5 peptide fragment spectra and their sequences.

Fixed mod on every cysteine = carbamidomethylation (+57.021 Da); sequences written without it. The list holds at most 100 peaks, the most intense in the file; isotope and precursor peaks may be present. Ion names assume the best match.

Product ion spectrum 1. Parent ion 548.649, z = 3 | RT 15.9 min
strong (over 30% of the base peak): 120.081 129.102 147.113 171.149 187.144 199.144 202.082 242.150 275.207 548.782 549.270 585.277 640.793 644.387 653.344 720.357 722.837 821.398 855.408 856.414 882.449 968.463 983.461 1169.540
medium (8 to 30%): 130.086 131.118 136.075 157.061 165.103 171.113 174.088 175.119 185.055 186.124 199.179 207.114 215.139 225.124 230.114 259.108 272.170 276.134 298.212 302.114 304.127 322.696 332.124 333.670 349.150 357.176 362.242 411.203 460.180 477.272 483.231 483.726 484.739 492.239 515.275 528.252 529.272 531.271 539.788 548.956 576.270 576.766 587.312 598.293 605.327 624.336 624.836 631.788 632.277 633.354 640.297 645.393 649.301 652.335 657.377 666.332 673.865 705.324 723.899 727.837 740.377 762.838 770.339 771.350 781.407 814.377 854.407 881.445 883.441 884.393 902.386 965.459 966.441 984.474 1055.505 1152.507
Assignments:
* 129.102 = y1-H2O
* 130.086 = y1-NH3
* 147.113 = y1
* 171.149 = a2
* 199.144 = b2
* 298.212 = b3
* 624.336 = y13++
* 624.836 = y13++ isotope
* 633.354 = y6
* 673.865 = y14++
Call: VVVVTGANTGIGKETAK (90%)

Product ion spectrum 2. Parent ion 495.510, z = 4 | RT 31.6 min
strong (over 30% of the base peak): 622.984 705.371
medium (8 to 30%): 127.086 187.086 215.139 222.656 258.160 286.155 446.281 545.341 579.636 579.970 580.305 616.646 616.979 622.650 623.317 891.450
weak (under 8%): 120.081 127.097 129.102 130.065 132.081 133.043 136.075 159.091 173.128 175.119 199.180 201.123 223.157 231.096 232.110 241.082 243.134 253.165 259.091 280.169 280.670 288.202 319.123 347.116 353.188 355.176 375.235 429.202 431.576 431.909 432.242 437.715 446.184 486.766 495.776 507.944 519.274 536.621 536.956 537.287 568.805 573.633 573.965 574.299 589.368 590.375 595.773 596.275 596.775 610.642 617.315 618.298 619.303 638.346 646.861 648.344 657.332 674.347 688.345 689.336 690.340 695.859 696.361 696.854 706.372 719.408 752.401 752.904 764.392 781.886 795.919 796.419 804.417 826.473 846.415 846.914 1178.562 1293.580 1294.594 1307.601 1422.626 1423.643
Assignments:
* 136.075 = Imm-Y
* 175.119 = y1
* 215.139 = a2
* 222.656 = y3++
* 223.157 = y3++ isotope
* 243.134 = b2
* 280.169 = y4++
* 280.670 = y4++ isotope
* 431.576 = y10+++
* 431.909 = y10+++ isotope
* 432.242 = y10+++ 2nd isotope
* 519.274 = y8++
* 536.621 = y13+++
* 536.956 = y13+++ isotope
* 537.287 = y13+++ 2nd isotope
* 568.805 = y9++
* 579.636 = y14+++
* 579.970 = y14+++ isotope
* 580.305 = y14+++ 2nd isotope
* 622.650 = y15+++
* 622.984 = y15+++ isotope
* 623.317 = y15+++ 2nd isotope
* 638.346 = y10-NH3++
* 646.861 = y10++
* 657.332 = y5-NH3
* 695.859 = y11-NH3++
* 696.361 = y11-NH3++ isotope
* 752.401 = y12-NH3++
* 752.904 = y12-NH3++ isotope
* 795.919 = y13-NH3++
* 796.419 = y13-NH3++ isotope
Call: IEESIDRVYSLDDIRR (99%)

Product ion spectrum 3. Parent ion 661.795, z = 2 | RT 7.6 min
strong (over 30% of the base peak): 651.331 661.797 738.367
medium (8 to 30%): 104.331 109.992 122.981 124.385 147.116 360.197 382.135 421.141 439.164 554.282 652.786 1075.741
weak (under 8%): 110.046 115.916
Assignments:
* 360.197 = y3
* 382.135 = b5-H2O
* 439.164 = b6-H2O
* 554.282 = y5
* 651.331 = y6
* 652.786 = precursor-H2O++
* 661.797 = precursor++
* 738.367 = y7
Call: [Gln->pyro-Glu]-QGSGSGQSPGHGQR (90%)

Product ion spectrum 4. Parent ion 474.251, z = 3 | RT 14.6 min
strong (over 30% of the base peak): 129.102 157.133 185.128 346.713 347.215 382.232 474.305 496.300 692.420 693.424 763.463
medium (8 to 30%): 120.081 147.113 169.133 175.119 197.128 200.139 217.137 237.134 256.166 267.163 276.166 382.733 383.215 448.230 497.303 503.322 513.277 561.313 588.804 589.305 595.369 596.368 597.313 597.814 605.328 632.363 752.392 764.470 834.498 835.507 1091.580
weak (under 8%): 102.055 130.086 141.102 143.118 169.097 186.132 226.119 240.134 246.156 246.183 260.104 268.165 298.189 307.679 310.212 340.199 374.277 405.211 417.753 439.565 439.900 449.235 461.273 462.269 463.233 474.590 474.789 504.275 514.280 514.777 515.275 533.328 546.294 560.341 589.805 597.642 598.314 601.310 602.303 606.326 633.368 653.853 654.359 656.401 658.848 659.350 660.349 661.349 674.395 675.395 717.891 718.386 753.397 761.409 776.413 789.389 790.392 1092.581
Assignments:
* 102.055 = Imm-E
* 120.081 = Imm-F
* 129.102 = y1-H2O
* 130.086 = y1-NH3
* 147.113 = y1
* 200.139 = a2
* 246.183 = y2
* 307.679 = y5-H2O++
* 374.277 = y3
* 503.322 = y4
* 513.277 = b4
* 588.804 = y9-NH3++
* 589.305 = y9-NH3++ isotope
* 589.805 = y9-NH3++ 2nd isotope
* 597.313 = y9++
* 597.814 = y9++ isotope
* 598.314 = y9++ 2nd isotope
* 632.363 = y5
* 633.368 = y5 isotope
* 653.853 = y10++
* 654.359 = y10++ isotope
* 660.349 = b5
* 661.349 = b5 isotope
* 761.409 = y6
* 789.389 = b6
Call: NIREFEEEKVK (90%)

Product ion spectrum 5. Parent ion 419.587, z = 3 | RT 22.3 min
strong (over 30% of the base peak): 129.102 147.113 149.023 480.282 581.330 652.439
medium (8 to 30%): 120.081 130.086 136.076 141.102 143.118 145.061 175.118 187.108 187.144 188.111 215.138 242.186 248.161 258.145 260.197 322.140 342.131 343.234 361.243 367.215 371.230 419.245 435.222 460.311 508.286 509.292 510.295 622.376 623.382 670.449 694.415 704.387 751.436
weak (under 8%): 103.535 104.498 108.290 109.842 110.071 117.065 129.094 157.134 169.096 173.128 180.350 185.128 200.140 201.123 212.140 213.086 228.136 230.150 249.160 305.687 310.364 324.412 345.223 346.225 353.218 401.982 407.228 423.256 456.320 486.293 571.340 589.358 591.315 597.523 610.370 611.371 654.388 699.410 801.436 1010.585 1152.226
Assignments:
* 129.102 = y1-H2O
* 130.086 = y1-NH3
* 147.113 = y1
* 230.150 = y2-H2O
* 242.186 = b2
* 248.161 = y2
* 343.234 = b3
* 361.243 = y3
* 456.320 = b4
* 460.311 = y4
* 508.286 = y9++
* 571.340 = y5-H2O
* 589.358 = y5
* 704.387 = y6
* 801.436 = y7
Call: LKTLPDEVLTK (99%)

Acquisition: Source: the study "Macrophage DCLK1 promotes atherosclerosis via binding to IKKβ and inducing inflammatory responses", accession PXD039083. Origin (species): Homo sapiens. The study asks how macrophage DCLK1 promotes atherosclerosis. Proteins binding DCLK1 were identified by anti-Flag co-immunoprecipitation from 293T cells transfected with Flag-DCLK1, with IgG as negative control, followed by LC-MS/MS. Sample details: strain: HEK293T; material: cell lysate immunoprecipitate; genotype: Flag-DCLK1 overexpression; extract: co-immunoprecipitation. Enzyme: trypsin. These are HCD spectra acquired on Q Exactive Plus.